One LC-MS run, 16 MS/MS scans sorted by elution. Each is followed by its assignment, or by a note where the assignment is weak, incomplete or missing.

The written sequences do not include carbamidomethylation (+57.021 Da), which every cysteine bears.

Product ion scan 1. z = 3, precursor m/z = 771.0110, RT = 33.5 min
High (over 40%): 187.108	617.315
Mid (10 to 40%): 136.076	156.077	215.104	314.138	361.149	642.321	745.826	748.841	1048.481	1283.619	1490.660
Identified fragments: y1 156.077, y5 617.315, y10 1048.481, y14 1490.660, y14^2 745.826, b2 215.104, a2 187.108, Imm-Y 136.076
Suggested sequence: DVEGGYVTPSEEGSESAPVQHH - 60%

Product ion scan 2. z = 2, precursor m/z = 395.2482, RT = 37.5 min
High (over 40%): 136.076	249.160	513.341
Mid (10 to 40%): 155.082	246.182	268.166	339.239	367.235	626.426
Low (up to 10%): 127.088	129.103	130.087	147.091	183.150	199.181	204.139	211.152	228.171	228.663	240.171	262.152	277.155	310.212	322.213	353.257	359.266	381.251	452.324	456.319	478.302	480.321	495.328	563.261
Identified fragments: y2 246.182, y3 359.266, y4 456.319, y4^2 228.663, y5 513.341, y6 626.426, b2 277.155, y1-18 129.103, y1-17 130.087, y2-18 228.171, a2 249.160, internal GP-28 127.088, internal GP 155.082, internal IGP 268.166, internal PLV 310.212, internal GPLV 367.235, internal IGPL 381.251, Imm-Y 136.076
Suggested sequence: YIGPLVK - 99%
Monoisotopic mass: 788.4796 Da
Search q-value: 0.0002

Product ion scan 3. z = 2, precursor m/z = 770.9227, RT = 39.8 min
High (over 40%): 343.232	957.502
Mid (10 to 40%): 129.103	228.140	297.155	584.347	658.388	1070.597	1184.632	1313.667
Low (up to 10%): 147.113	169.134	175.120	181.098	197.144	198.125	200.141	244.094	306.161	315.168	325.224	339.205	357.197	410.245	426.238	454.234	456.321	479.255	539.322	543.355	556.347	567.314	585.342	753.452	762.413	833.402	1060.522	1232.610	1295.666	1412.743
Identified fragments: y1 175.120, y6 658.388, y9 957.502, y9^2 479.255, y10 1070.597, y11 1184.632, y12 1313.667, y13 1412.743, b5 584.347, y12-18 1295.666, b3-18 339.205, b4-17 454.234, b5-17 567.314, a5 556.347, prec-17^2 762.413, internal EN 244.094
Suggested sequence: KVENLPSDAVLAER - 99%
Monoisotopic mass: 1539.8257 Da
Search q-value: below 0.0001

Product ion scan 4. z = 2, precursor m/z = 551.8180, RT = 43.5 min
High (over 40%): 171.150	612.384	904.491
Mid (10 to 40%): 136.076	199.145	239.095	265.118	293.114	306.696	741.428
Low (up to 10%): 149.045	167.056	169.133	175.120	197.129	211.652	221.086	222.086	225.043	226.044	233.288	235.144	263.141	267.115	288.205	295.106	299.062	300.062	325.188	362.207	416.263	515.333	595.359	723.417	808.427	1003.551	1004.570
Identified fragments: y1 175.120, y2 288.205, y3 416.263, y4 515.333, y5 612.384, y5^2 306.696, y6 741.428, y7 904.491, y8 1003.551, b2 199.145, b3 362.207, y5-17 595.359, y6-18 723.417, a2 171.150, internal PV-28 169.133, internal PV 197.129, internal VY-28 235.144, internal VY 263.141, internal YE-28 265.118, internal YE 293.114, internal PVQ 325.188, Imm-Y 136.076
Suggested sequence: VVYEPVQLR - 99%
Monoisotopic mass: 1101.6182 Da
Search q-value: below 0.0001

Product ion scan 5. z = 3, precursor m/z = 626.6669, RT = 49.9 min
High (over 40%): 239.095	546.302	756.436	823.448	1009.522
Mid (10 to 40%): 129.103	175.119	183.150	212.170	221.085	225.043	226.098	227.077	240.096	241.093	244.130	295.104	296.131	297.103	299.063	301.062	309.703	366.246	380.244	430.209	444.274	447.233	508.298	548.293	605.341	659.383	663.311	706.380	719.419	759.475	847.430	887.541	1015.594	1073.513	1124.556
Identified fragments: y6 548.293, y7 663.311, y9 847.430, y11 1073.513, b6 605.341, y1-18 129.103
Suggested sequence: VPSAIHVTPEALDGGMVGK - 90%
Monoisotopic mass: 1876.9717 Da
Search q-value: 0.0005

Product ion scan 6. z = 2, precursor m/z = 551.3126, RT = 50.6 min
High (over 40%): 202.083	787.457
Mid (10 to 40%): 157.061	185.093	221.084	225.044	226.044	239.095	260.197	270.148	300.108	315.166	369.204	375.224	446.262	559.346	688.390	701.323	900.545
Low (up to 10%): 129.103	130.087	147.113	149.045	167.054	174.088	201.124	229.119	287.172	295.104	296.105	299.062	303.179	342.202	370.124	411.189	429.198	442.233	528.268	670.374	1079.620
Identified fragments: y1 147.113, y2 260.197, y3 375.224, y4 446.262, y5 559.346, y6 688.390, y7 787.457, y8 900.545, b2 202.083, b3 315.166, y1-18 129.103, y1-17 130.087, y6-18 670.374, a2 174.088, a3 287.172, internal VE-28 201.124, internal VE 229.119, internal IVE 342.202, internal EIAD 429.198
Suggested sequence: SNIVEIADLK - 99%
Monoisotopic mass: 1100.6077 Da
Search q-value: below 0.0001

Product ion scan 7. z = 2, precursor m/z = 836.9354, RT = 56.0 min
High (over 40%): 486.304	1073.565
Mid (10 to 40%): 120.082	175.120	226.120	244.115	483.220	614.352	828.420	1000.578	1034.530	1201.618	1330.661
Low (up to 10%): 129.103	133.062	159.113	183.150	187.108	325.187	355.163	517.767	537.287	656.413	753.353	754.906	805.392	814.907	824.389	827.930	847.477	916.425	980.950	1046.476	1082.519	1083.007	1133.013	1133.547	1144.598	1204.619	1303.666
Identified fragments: y1 175.120, y4 486.304, y7 847.477, y9 1073.565, y9^2 537.287, y10 1144.598, y11 1201.618, y12 1330.661, b3-18 226.120, b4-18 325.187, a2 129.103, prec-18^2 827.930, prec-17^2 828.420, internal VS-28 159.113, internal VS 187.108, internal EGAP 355.163, Imm-F 120.082
Suggested sequence: GVSVEGAPEFVDPTLR - 90%
Monoisotopic mass: 1671.8468 Da
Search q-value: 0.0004

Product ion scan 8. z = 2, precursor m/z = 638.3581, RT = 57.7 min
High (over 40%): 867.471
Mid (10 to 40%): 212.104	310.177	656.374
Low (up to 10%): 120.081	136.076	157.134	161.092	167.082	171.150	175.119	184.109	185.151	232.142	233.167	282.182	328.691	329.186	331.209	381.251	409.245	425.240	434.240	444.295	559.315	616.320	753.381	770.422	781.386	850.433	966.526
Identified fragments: y1 175.119, y2 232.142, y3 331.209, y4 444.295, y6 656.374, y6^2 328.691, y7 770.422, y8 867.471, y8^2 434.240, b3 310.177, b4 409.245, a3 282.182, a4 381.251, internal PN-28 184.109, internal PN 212.104, internal PDIV 425.240
Suggested sequence: [Gln->pyro-Glu]-QVVVPNPDIVGR - 99%
Monoisotopic mass: 1274.6983 Da
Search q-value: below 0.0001

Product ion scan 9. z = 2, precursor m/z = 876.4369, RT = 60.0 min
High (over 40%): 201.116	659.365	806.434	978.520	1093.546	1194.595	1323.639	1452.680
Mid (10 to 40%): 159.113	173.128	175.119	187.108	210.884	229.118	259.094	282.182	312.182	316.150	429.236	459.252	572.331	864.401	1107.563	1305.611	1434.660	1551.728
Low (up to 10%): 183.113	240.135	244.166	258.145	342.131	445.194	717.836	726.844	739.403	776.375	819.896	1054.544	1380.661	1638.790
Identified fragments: y1 175.119, y2 312.182, y3 459.252, y4 572.331, y5 659.365, y6 806.434, y8 978.520, y9 1093.546, y10 1194.595, y11 1323.639, y12 1452.680, y12^2 726.844, y13^2 776.375, y14 1638.790, y14^2 819.896, b4 429.236, y12-18 1434.660, y12-18^2 717.836, b2-18 183.113, b3-18 282.182, a2 173.128, internal SV-28 159.113, internal SV 187.108, internal VE 229.118, internal EE 259.094, internal SVE 316.150, internal SVEE 445.194
Suggested sequence: ISVEETDTAFSLFHR - 99%
Monoisotopic mass: 1750.8526 Da
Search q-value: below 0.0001

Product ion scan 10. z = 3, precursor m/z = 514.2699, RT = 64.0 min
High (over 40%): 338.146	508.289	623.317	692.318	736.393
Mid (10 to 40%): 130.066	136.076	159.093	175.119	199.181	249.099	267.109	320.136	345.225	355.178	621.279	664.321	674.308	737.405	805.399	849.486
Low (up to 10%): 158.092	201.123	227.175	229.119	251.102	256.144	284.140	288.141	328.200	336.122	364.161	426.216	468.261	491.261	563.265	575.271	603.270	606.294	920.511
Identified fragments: y1 175.119, y3 345.225, y4 508.289, y5 623.317, y6 736.393, y7 849.486, b2 267.109, b3 338.146, b5 621.279, b6 692.318, b7 805.399, y1-17 158.092, y3-17 328.200, y4-17 491.261, y5-17 606.294, b2-18 249.099, b3-18 320.136, b5-18 603.270, b6-18 674.308, a6 664.321, internal LL-28 199.181, internal LD-28 201.123, internal LL 227.175, internal LD 229.119, internal PW-28 256.144, internal PW 284.140, internal DYG 336.122, internal APW 355.178, internal APWA 426.216, internal PWAL 468.261, Imm-Y 136.076, Imm-W 159.093
Suggested sequence: EHAPWALLDYGIR - 99%
Monoisotopic mass: 1539.7834 Da
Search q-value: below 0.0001

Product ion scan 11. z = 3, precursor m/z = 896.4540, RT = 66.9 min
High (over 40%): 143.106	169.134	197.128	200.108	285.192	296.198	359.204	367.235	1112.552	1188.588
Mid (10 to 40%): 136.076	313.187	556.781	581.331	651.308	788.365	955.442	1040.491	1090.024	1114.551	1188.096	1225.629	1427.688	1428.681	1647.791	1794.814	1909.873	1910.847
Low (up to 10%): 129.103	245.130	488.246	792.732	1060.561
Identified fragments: y3 359.204, y4 488.246, y5 651.308, y6 788.365, y9 1112.552, y9^2 556.781, y10 1225.629, y12 1427.688, y14 1647.791, y16 1909.873, y16^2 955.442, y18^2 1040.491, y19^2 1090.024, y21^2 1188.096, b4 313.187, a4 285.192, internal PVV 296.198, internal GIPV 367.235, internal PVVAVD 581.331, Imm-Y 136.076, y21^2 isotope 1188.588, y12 isotope 1428.681
Suggested sequence: AAGIPVVAVDFGYSDLPVQHYEPSR - 99%
Monoisotopic mass: 2686.3391 Da
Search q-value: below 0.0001

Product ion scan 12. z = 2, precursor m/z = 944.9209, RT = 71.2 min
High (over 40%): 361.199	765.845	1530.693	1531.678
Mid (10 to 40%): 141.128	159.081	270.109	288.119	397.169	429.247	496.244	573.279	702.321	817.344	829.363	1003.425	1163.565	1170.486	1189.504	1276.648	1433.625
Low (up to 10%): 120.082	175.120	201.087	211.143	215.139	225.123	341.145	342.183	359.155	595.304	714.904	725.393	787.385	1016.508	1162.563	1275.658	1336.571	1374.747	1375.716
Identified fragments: y1 175.120, y2 361.199, y4 573.279, y5 702.321, y6 817.344, y7 1003.425, y8 1189.504, y9 1336.571, y10 1433.625, y11 1530.693, y11^2 765.845, b3 288.119, b4 359.155, b3-18 270.109, b4-18 341.145, internal EA 201.087, internal PPF 342.183, internal PPFWWD 829.363, Imm-F 120.082
Suggested sequence: ASEAPPFWWDEPDWR - 99%
Monoisotopic mass: 1887.8216 Da
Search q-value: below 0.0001

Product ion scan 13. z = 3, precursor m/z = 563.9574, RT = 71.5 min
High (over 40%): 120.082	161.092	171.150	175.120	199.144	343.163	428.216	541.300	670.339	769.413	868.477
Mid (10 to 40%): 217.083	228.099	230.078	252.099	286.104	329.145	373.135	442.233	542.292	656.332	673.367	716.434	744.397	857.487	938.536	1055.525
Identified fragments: y2 161.092, b2 199.144, b4 428.216, b5 541.300, b7 769.413, b8 868.477, a2 171.150, internal SE 217.083, internal ND 230.078, internal VND 329.145, internal NDI 343.163, internal VNDI 442.233
Suggested sequence: VVNDIIDVISSESSAAA - 90%
Monoisotopic mass: 1688.8469 Da
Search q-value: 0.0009

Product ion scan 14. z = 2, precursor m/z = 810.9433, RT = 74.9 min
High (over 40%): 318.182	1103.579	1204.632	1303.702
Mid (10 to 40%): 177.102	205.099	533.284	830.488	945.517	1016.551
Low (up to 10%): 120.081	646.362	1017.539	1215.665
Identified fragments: y4 533.284, y5 646.362, y7 830.488, y8 945.517, y9 1016.551, y10 1103.579, y11 1204.632, y12 1303.702, b2 205.099, b3 318.182, a2 177.102, Imm-F 120.081
Suggested sequence: GFIVTSADALITWAR - 99%
Monoisotopic mass: 1619.8671 Da
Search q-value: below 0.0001

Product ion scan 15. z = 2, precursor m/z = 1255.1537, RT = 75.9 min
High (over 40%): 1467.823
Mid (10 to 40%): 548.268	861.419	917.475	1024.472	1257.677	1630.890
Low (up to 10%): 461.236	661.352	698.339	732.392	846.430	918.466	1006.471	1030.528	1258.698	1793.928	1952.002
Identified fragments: y5 461.236, y6 548.268, y7 661.352, y8 732.392, y9 846.430, y10 917.475, y14 1257.677, y16 1467.823, y17 1630.890, y18 1793.928, y20 1952.002, b9-18 698.339, b10-18 861.419, b11-18 1024.472
Suggested sequence: IGTGGTAGTYYPIGGLIANAISGAGEK - 90%
Monoisotopic mass: 2508.2860 Da
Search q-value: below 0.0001

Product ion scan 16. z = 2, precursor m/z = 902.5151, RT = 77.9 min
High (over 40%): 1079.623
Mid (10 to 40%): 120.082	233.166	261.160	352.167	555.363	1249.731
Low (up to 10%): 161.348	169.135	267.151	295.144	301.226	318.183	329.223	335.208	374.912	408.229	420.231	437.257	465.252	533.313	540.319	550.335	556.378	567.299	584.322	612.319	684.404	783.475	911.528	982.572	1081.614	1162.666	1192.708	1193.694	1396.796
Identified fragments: y5 555.363, y6 684.404, y7 783.475, y8 911.528, y9 982.572, y10 1079.623, y10^2 540.319, y11 1192.708, y12 1249.731, y13 1396.796, b2 261.160, b3 408.229, b5 612.319, a2 233.166, a5 584.322, internal FF-28 267.151, internal FF 295.144, internal FGL 318.183, internal FFG 352.167, internal IFFG 465.252, Imm-F 120.082
Suggested sequence: FIFFGLPAQVEPVLAR - 99%
Monoisotopic mass: 1803.0083 Da
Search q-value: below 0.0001

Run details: Sample organism: Brucella abortus. Brucella abortus was exposed for 3 h to seven single stresses (serum, nutrient starvation, acid/heat/salt/osmotic, peroxide/nitric oxide, oxygen deficiency, iron limitation, polymyxin B) and a combined multi-stress, then compared with a control grown in tryptic soy broth. Label-free proteomics quantified the proteome changes, with two biological and two technical replicates per condition. The sample: strain: 104-M; material: cells. The digestion used trypsin. Spectrometer: Q Exactive.